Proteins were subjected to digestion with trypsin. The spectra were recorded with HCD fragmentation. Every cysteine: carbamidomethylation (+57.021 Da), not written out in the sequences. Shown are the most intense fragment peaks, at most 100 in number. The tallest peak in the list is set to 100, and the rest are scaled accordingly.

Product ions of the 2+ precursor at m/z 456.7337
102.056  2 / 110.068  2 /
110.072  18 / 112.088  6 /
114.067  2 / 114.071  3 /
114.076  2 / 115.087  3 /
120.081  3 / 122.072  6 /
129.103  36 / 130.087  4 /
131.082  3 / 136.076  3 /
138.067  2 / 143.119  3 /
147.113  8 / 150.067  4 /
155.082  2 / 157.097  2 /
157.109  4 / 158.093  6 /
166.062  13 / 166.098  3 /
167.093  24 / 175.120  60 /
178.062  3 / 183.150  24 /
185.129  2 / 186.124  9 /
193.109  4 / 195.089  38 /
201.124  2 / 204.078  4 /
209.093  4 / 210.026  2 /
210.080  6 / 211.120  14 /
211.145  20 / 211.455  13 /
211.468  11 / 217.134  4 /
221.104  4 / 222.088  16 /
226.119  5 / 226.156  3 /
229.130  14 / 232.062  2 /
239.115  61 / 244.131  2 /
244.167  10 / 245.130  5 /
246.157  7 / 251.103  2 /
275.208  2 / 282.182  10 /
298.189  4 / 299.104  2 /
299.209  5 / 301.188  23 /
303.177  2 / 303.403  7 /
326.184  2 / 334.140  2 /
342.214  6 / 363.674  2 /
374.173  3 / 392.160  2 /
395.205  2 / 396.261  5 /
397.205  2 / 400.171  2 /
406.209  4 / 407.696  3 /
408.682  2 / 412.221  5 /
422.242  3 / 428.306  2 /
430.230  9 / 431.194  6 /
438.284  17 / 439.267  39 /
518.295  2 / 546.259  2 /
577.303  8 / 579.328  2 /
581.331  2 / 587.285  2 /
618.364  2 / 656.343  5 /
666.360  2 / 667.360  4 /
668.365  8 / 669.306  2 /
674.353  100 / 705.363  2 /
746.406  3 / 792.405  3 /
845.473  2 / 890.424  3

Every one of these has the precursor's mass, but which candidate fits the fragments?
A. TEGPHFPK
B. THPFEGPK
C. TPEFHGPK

It's B: THPFEGPK.

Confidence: 99%
Peak identities: immonium E (102.056), immonium H (110.072), immonium F (120.081), y(1)-H2O (129.103), y(1)-NH3 (130.087), y(1) (147.113), a(2) (211.120), b(2)-H2O (221.104), y(2)-H2O (226.156), b(2) (239.115), y(2) (244.167), y(3) (301.188), int. FEG (334.140), int. PFE (374.173), y(7)-H2O(2+) (397.205), y(7)(2+) (406.209), y(4)-H2O (412.221), y(4) (430.230), int. PFEG (431.194), y(5) (577.303), y(6)-H2O (656.343), b(6) (669.306), y(6) (674.353)